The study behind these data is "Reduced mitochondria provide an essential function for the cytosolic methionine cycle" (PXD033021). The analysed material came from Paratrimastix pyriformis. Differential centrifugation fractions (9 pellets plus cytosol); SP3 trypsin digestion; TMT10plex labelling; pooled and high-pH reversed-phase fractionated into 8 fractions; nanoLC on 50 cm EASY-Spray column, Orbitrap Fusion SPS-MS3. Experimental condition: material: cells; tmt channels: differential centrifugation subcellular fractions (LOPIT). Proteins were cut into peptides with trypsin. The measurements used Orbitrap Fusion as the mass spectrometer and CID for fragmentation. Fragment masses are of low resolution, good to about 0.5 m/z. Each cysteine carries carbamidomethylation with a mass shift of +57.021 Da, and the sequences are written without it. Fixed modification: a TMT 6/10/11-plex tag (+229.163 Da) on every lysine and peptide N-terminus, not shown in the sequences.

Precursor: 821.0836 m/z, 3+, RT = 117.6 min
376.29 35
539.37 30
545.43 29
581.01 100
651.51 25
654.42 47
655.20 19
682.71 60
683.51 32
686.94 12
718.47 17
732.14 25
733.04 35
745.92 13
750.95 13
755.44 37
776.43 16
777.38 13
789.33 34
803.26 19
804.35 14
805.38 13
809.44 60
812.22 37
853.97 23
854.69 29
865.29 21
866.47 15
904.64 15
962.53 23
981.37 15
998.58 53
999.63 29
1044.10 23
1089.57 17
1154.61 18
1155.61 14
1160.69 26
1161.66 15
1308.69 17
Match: M(+15.99)LDIDQQAFGVNETDYK
Certainty: firm
Alternatives: n/a
Precursor error: +1.7 ppm
Share of listed intensity explained: 60%
Backbone bonds with an ion: 12 of 16
Protein match: DNA sliding clamp PCNA (PAPYR_299, A0ABQ8UY56)
Location: 118-134
Protein's organism: Paratrimastix pyriformis
Order not fixed by the main ion series: M1-I4, D5-Q6
Labelled peaks:
m/z 581.01: b(8)++
m/z 682.71: b(10)++
m/z 998.58: y(6)
m/z 654.42: y(3)
m/z 755.44: y(4)
m/z 376.29: y(1)
m/z 789.33: b(12)++
m/z 539.37: y(2)
m/z 545.43: b(7)++
m/z 999.63: y(6) isotope
m/z 1160.69: b(8)
m/z 651.51: y(9)++
m/z 853.97: b(13)++
m/z 1154.61: y(8)
m/z 1089.57: b(7)
m/z 718.47: b(4)
m/z 1161.66: b(8) isotope
m/z 904.64: b(14)++
m/z 1155.61: y(8) isotope
m/z 750.95: y(11)++
m/z 686.94: y(10)++